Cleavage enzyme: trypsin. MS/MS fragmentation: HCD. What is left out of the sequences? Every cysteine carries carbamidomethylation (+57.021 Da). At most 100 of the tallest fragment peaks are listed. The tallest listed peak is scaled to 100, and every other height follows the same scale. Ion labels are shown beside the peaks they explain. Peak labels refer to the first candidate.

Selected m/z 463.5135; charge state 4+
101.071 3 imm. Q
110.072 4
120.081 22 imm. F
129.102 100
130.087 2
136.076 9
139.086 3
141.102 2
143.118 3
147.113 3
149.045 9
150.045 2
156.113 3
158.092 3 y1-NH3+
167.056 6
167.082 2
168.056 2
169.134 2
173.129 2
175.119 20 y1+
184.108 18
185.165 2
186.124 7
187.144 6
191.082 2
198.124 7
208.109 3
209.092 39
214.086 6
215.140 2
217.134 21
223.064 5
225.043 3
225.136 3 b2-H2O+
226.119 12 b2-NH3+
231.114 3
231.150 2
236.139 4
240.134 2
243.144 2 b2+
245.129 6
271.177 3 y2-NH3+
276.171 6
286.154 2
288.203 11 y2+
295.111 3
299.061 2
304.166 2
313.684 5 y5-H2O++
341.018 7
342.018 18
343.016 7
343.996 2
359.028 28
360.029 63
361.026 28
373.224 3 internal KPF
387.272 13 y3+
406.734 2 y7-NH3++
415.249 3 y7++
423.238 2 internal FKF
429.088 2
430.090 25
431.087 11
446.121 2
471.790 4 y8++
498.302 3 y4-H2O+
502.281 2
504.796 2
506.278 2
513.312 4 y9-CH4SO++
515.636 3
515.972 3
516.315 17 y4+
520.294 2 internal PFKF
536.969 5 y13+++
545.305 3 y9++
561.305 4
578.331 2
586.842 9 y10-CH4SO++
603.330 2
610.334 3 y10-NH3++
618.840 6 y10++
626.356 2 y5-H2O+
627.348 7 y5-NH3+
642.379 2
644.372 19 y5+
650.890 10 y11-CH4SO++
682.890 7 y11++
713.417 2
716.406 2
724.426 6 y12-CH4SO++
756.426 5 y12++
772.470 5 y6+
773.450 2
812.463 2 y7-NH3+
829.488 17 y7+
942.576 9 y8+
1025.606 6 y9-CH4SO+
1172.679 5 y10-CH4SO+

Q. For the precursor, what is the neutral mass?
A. 1850.025 Da, which is the difference m/z − 1.00728 multiplied by 4.

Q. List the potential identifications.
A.
1) NKPFKFM[Oxidation]LGKQEVIR (98%)